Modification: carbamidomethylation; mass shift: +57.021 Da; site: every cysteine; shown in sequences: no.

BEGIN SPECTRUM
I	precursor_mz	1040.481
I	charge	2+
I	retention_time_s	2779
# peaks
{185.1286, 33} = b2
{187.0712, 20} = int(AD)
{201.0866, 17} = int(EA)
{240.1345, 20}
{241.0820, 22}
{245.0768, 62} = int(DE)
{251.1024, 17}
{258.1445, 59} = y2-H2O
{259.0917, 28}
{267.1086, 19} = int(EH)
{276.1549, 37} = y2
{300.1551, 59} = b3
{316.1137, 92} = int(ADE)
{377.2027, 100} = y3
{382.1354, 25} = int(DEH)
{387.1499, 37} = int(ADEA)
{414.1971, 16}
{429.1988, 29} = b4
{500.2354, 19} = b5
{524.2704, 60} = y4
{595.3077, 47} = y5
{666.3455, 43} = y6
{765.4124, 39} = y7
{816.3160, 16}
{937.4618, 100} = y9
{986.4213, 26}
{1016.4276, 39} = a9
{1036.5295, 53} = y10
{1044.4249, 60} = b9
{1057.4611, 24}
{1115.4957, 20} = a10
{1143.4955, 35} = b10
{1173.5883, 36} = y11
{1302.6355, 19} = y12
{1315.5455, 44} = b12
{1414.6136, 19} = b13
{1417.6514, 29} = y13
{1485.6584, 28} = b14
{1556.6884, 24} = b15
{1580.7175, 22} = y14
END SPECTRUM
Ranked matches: {"LADEAYDEHVGDVAAFTEK": 0.99}
Monoisotopic mass: 2078.9433 Da
Intensity explained: 89%
Cleavages seen: 15 of 18
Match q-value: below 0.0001

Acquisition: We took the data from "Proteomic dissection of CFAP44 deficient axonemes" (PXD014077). Material from Leishmania mexicana MHOM/GT/2001/U1103 was analysed. The sample: strain: MHOM/GT/2001/U1103 Cas9 T7; material: flagellar skeletons (axonemes) of promastigotes; genotype: parental (Cas9 T7); extract: detergent- and salt-insoluble flagellar skeleton fraction. Enzymatic digestion was performed using trypsin. Mass spectrometer: Q Exactive. Fragmentation method: HCD.